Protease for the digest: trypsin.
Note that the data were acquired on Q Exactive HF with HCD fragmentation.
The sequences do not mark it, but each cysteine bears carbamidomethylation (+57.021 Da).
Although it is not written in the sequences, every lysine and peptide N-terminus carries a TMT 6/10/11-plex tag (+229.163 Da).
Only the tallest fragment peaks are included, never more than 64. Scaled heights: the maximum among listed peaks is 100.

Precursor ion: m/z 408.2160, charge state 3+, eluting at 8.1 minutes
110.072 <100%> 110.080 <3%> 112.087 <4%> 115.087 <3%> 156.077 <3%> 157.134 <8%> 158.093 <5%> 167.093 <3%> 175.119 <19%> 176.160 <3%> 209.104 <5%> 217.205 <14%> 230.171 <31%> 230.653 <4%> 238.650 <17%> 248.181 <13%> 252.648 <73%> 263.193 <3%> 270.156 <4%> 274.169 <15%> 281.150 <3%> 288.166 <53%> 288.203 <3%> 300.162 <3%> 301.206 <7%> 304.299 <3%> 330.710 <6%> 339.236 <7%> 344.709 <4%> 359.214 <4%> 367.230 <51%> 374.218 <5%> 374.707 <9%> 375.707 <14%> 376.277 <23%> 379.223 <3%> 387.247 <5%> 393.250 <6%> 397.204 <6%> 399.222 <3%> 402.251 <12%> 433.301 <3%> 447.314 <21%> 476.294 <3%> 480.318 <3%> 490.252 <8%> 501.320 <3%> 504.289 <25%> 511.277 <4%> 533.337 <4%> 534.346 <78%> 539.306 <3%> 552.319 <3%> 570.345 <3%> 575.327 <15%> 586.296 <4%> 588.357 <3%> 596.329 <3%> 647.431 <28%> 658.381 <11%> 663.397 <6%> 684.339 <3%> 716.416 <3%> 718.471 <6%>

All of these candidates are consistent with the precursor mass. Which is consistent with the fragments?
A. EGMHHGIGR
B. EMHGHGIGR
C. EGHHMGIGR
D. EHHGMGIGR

Select B (EMHGHGIGR). b and y ions matched to peaks: 6 for A, 8 for B, 3 for C and 3 for D.

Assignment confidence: 0.98
Ion assignments:
- imm H, 110.072
- imm R-NH3, 112.087
- y1-NH3, 158.093
- y1, 175.119
- intact tag, 230.171
- y5++, 270.156
- b1, 359.214
- y4, 402.251
- b2, 490.252
- y5, 539.306
- y6, 596.329
- b4, 684.339
Probable second peptide in the scan: HHAISAK [z=3] - y1 376.277, y2 447.314, b2 504.289, y3 534.346, b3 575.327, y4 647.431, y5 718.471